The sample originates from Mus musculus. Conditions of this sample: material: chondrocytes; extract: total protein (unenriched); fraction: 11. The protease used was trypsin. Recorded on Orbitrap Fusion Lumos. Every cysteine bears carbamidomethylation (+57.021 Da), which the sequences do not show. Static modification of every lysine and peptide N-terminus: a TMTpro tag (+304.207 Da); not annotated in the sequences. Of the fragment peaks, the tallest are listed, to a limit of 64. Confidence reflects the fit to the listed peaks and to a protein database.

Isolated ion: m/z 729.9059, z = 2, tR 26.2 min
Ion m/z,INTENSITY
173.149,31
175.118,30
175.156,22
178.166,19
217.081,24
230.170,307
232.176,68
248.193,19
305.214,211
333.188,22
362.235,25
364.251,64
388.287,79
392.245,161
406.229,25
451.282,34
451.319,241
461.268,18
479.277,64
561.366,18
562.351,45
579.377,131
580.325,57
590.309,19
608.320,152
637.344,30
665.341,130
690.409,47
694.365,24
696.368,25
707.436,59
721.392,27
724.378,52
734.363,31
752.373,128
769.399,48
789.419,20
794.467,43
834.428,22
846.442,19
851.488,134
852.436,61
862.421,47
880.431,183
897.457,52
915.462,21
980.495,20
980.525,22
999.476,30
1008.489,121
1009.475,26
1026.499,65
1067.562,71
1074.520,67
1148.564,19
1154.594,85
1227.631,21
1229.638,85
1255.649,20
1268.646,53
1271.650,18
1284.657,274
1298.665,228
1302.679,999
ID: SSEGSQQK
Conf.: confident, 99%
Mods: only the fixed ones | Elemental formula: C48[13C]14H105N13[15N]4O22 | Theoretical neutral mass: 1457.7971 Da | Error: +0.1 ppm | Matched intensity: 46% | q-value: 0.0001 | Protein's organism: Mus musculus | Neutral mass: 1457.797 Da | Order taken from the database: none
Fragment annotation: 305.214 cleaved tag | 364.251 a1 | 392.245 b1 | 451.282 a2 | 451.319 y1 | 461.268 b2-H2O | 479.277 b2 | 561.366 y2-H2O | 562.351 y2-NH3 | 579.377 y2 | 580.325 a3 | 590.309 b3-H2O | 608.320 b3 | 637.344 a4 | 665.341 b4 | 690.409 y3-NH3 | 707.436 y3 | 721.392 precursor-NH3(2+) | 724.378 a5 | 734.363 b5-H2O | 752.373 b5 | 794.467 y4 | 851.488 y5 | 852.436 a6 | 862.421 b6-H2O | 880.431 b6 | 980.495 a7 | 980.525 y6 | 1008.489 b7 | 1067.562 y7